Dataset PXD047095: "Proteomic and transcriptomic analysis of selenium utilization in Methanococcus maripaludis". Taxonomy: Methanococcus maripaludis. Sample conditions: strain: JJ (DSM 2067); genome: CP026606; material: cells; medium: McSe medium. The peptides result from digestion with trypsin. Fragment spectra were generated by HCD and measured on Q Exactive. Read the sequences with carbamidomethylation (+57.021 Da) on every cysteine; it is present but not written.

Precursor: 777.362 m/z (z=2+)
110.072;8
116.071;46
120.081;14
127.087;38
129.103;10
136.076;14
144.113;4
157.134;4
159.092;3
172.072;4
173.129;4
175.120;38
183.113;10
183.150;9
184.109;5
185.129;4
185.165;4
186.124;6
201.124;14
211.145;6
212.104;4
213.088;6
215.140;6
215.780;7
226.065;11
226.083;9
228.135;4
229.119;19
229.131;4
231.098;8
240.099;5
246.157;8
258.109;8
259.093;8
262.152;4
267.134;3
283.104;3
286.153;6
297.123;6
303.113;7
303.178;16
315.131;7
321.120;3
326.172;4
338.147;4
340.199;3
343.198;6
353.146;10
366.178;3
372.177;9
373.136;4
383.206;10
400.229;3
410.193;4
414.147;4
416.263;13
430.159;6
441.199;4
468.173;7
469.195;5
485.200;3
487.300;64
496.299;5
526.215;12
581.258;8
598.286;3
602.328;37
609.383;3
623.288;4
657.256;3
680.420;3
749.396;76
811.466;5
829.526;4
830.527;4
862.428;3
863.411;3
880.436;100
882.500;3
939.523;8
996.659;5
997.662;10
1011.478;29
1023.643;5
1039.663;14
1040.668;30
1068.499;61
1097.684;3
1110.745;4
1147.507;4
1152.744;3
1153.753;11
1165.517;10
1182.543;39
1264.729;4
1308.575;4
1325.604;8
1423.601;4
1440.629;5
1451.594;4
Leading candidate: LDE(me)NGMMFDALQR
ID confidence: strong
Next best: none in contention
Elemental formula: C65H104N18O22S2
Intensity explained: 59%
Backbone bonds with an ion: 12 of 12
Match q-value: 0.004
Order taken from the database: none
Peak labels: y1 = 175.12, y2 = 303.18, y3 = 416.26, y4 = 487.30, y5 = 602.33, y6 = 749.40, y7 = 880.44, y8 = 1011.48, y9 = 1068.50, y10 = 1182.54, y11 = 1325.60, y12 = 1440.63, b2 = 229.12, b3 = 372.18, y2-NH3 = 286.15, y7-H2O = 862.43, y7-NH3 = 863.41, y10-NH3 = 1165.52, y11-NH3 = 1308.58, y12-NH3 = 1423.60, b4-NH3 = 469.20, b5-NH3 = 526.22, b6-NH3 = 657.26, a2 = 201.12, internal AL-CO = 157.13, internal NG = 172.07, internal AL = 185.13, internal DE(me)-CO = 231.10, internal E(me)N-H2O = 240.10, internal E(me)N = 258.11, internal DE(me) = 259.09, internal E(me)NG-H2O = 297.12, internal NGM = 303.11, internal E(me)NG = 315.13, internal DE(me)N = 373.14, internal DE(me)NG = 430.16, immonium F = 120.08